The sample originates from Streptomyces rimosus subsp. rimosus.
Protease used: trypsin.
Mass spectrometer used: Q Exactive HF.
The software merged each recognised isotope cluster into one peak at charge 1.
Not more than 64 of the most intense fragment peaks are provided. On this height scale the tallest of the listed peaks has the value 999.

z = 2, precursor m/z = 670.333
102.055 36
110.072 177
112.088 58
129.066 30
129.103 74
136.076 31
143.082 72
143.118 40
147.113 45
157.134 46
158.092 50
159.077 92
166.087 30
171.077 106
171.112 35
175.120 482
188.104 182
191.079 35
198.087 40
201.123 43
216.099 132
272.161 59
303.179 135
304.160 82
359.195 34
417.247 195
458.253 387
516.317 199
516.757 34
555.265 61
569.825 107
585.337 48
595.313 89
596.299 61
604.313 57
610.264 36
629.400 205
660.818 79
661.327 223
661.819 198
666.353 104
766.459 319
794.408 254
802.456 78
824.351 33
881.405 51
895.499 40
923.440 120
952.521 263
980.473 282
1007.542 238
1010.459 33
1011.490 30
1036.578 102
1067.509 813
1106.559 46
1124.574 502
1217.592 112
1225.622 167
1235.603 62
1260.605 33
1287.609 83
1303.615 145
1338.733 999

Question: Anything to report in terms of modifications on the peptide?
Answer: The answer is no.

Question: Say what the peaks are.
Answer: y(1) +R (175.120) | y(2) +E (304.160) | y(3) +L (417.247) | y(4) +V (516.317) | y(5) +L (629.400) | y(6) +H (766.459) | y(7) +E (895.499) | y(8) +G (952.521) | y(10) +GD (1124.574) | y(11) +T (1225.622) | b(2) +NT (216.099) | b(8) (824.351) | y(1)-NH3 (158.092) | y(10)-H2O (1106.559) | y(11)-H2O++ (604.313) | b(2)-H2O (198.087) | a(2) (188.104) | precursor-H2O++ (661.327) | precursor-NH3++ (661.819) | imm E (102.055) | imm H (110.072) | imm R-NH3 (112.088)

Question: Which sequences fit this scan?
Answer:
- NTGDGEHLVLER, probability 0.99

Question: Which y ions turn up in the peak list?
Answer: y1, y2, y3, y4, y5, y6, y7, y8, y10 and y11.

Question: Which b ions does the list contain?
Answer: b2 and b8.

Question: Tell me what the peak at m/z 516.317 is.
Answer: m/z 516.317 is labelled y(4), which refers to the last 4 residues (VLER), charge 1+.

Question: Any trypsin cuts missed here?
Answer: No, none.